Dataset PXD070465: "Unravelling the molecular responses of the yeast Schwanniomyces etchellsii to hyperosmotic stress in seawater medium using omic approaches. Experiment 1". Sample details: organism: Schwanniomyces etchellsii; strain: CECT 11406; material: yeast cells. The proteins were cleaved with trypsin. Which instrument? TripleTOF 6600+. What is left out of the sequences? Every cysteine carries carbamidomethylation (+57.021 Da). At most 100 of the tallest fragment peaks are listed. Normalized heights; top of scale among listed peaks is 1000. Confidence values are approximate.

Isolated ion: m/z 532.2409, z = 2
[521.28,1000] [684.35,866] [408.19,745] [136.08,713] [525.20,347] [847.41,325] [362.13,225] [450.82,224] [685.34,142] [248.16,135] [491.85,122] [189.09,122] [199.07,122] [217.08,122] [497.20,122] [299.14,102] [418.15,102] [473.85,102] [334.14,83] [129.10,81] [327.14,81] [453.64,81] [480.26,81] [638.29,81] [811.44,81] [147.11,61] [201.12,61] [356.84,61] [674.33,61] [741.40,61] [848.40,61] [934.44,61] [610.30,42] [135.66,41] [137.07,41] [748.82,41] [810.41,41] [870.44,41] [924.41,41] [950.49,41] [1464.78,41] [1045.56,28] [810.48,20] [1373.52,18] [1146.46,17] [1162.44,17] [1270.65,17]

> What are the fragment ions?
136.08 is imm. Y; 147.11 is y1; 189.09 is a2; 199.07 is b2-H2O; 217.08 is b2; 248.16 is y2; 327.14 is int. YY; 362.13 is b3-H2O; 408.19 is y3; 521.28 is y4; 525.20 is b4-H2O; 638.29 is b5-H2O; 684.35 is y5; 847.41 is y6; 934.44 is y7

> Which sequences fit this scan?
{"ESYYICTK": "99%"}

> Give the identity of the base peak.
The annotation at m/z 521.28 is y4, which stands for the last 4 residues (ICTK), charge 1+.

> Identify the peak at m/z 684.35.
m/z 684.35: y5, the last 5 residues (YICTK), charge 1+.

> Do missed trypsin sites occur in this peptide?
Zero missed sites.